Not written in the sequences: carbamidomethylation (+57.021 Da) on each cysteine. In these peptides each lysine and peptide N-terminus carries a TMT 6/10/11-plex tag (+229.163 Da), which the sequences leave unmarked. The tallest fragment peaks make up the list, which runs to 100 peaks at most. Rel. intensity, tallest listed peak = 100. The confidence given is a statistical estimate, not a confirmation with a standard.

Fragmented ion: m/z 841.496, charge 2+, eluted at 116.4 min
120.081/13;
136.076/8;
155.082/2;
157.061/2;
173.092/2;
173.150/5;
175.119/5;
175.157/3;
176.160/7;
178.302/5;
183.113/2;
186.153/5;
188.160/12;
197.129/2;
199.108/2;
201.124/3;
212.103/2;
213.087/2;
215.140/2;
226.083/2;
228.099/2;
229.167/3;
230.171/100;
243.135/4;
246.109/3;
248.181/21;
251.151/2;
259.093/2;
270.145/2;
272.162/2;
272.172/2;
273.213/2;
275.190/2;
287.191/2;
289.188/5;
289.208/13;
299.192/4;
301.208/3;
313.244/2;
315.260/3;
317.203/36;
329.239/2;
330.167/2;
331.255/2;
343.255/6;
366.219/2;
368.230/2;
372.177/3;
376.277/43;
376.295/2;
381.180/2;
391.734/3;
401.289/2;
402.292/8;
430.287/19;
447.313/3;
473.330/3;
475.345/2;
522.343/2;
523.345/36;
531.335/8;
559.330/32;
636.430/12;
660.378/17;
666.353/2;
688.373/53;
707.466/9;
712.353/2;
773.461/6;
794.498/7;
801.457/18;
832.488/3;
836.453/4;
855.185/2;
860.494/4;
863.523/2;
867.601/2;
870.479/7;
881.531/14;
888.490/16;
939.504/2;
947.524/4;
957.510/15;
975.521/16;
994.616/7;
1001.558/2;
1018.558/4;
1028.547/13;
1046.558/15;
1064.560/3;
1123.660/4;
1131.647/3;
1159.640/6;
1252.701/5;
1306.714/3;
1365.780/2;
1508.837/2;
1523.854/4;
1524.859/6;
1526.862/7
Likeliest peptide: SLEELSSAIFK - 99%
PTMs: only the fixed ones
Calculated monoisotopic mass: 1680.9704 Da
Bond coverage: 10 of 10
Measured neutral mass: 1680.977 Da
Residues whose order the peaks leave open: none
Marked peaks:
120.081  imm F
183.113  int(LS-H2O)
201.124  int(LS)
215.140  int(LE-CO)
228.099  int(SSA-H2O)
230.171  intact tag
243.135  int(LE)
246.109  int(SSA)
259.093  int(EE)
272.162  int(SAI)
289.208  a(1)
317.203  b(1)
330.167  int(ELS)
372.177  int(LEE)
376.277  y(1)
402.292  a(2)
430.287  b(2)
523.345  y(2)
531.335  a(3)
559.330  b(3)
636.430  y(3)
660.378  a(4)
688.373  b(4)
707.466  y(4)
773.461  a(5)
794.498  y(5)
801.457  b(5)
832.488  precursor-H2O++
860.494  a(6)
863.523  y(6)-H2O
870.479  b(6)-H2O
881.531  y(6)
888.490  b(6)
947.524  a(7)
957.510  b(7)-H2O
975.521  b(7)
994.616  y(7)
1018.558  a(8)
1028.547  b(8)-H2O
1046.558  b(8)
1123.660  y(8)
1131.647  a(9)
1159.640  b(9)
1252.701  y(9)
1306.714  b(10)
1365.780  y(10)

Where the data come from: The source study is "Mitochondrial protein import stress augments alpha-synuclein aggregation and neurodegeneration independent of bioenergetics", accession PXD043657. Sample organism: Mus musculus. Sample conditions: material: spinal cord, Triton X-100 insoluble fraction; extract: 0.5% Triton X-100 insoluble fraction. Cleavage enzyme: trypsin. Spectra from Orbitrap Fusion Lumos.